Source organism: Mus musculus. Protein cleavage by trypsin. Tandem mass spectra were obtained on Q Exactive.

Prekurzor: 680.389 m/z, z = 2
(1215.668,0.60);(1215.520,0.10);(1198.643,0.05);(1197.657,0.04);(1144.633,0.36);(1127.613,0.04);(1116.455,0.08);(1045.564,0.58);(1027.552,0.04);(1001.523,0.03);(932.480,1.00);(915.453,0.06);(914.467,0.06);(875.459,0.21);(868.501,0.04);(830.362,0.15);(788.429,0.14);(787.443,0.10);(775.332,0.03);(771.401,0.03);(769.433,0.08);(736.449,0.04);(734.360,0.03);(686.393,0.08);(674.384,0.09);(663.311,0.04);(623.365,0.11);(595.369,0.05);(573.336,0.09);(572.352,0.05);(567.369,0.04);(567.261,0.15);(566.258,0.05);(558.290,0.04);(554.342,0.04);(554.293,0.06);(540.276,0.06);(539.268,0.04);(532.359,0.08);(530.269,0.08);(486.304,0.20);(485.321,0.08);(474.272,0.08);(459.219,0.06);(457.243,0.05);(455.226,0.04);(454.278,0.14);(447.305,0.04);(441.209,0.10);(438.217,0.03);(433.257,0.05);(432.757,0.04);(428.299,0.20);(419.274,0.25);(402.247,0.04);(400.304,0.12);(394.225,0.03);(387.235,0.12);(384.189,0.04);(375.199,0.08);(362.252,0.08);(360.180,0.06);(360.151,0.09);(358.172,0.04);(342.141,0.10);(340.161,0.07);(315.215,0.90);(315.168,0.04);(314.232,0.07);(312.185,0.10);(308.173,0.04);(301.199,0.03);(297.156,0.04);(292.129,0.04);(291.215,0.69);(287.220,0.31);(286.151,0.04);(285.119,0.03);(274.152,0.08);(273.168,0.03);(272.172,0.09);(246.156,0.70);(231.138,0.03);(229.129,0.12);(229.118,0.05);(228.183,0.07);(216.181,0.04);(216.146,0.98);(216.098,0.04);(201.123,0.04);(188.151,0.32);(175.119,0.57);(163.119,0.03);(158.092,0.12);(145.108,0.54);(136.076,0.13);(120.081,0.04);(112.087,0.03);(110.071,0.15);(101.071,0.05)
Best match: (itraq4)-AVIGSNTVVEAR (confidence 0.99)
PTMs: an iTRAQ 4-plex tag on the N-terminus; Chemical formula: C55[13C]3H102N17[15N]O19; Matched intensity: 62%; Bonds covered: 11 of 11; From protein: Septin-4 (Septin4, P28661); Location: 345-356; Observed mass: 1358.763 Da; Peptide ends: one end was not made by the enzyme; Order not fixed by the main ion series: none
What each peak is: 112.087 -> R-NH3 immonium, 145.108 -> tag ion, 158.092 -> y1-NH3, 175.119 -> y1, 188.151 -> a1, 201.123 -> int. TV, 216.098 -> int. NT, 216.146 -> b1, 229.118 -> int. VE, 229.129 -> y2-NH3, 246.156 -> y2, 287.220 -> a2, 297.156 -> int. NTV-H2O, 315.168 -> int. NTV, 315.215 -> b2, 358.172 -> y3-NH3, 360.151 -> int. GSNT, 375.199 -> y3, 400.304 -> a3, 428.299 -> b3, 457.243 -> y4-NH3, 474.272 -> y4, 485.321 -> b4, 554.342 -> b5-H2O, 572.352 -> b5, 573.336 -> y5, 674.384 -> y6, 686.393 -> b6, 769.433 -> b7-H2O, 771.401 -> y7-NH3, 787.443 -> b7, 788.429 -> y7, 868.501 -> b8-H2O, 875.459 -> y8, 914.467 -> y9-H2O, 915.453 -> y9-NH3, 932.480 -> y9, 1027.552 -> y10-H2O, 1045.564 -> y10, 1127.613 -> y11-NH3, 1144.633 -> y11